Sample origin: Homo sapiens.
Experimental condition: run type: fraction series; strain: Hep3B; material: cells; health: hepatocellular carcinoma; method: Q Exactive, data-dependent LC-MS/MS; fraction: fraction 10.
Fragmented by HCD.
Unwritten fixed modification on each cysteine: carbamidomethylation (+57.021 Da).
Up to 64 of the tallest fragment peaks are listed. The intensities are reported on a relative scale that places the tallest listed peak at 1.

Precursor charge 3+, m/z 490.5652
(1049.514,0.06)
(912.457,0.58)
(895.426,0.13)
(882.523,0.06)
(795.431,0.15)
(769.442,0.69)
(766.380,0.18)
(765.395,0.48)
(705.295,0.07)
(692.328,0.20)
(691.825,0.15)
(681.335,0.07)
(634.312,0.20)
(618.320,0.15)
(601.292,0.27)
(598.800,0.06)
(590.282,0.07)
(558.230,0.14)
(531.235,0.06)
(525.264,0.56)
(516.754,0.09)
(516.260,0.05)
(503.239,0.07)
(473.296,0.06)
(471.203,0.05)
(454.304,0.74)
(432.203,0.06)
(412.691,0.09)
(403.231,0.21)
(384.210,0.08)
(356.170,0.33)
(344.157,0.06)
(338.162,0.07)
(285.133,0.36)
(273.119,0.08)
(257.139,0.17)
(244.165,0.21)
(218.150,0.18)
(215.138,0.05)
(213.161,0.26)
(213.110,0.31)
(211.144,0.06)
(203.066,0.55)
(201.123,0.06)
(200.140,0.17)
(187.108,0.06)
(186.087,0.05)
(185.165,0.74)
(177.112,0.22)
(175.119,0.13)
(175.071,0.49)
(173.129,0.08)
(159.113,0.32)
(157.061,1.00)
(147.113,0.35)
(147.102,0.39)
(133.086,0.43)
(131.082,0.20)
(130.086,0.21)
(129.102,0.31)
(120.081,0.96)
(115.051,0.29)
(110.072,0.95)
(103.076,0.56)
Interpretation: SDAFHFFQSGQAK
Conf.: confident, 99%
Chemical formula: C67H92N18O20; Backbone bonds with an ion: 10 of 12; Protein's organism: Homo sapiens; Precursor neutral mass: 1468.674 Da; Order taken from the database: Q8-S9, G10-Q11
Ion assignments:
110.072 → immonium H
120.081 → immonium F
129.102 → y1-18
130.086 → y1-17
147.113 → y1
175.071 → a2
186.087 → internal GQ
200.140 → y2-18
201.123 → y2-17
203.066 → b2
218.150 → y2
257.139 → internal FH-28
273.119 → internal QSG
285.133 → internal FH
344.157 → internal SGQA
356.170 → internal AFH
403.231 → y4
432.203 → internal FHF
503.239 → internal AFHF
516.260 → y9-18^2+
516.754 → y9-17^2+
525.264 → y9^2+
558.230 → b5
590.282 → y10-17^2+
598.800 → y10^2+
601.292 → y6-17
618.320 → y6
634.312 → y11^2+
691.825 → y12^2+
692.328 → y12^2+ iso1
705.295 → b6
765.395 → y7
895.426 → y8-17
912.457 → y8
1049.514 → y9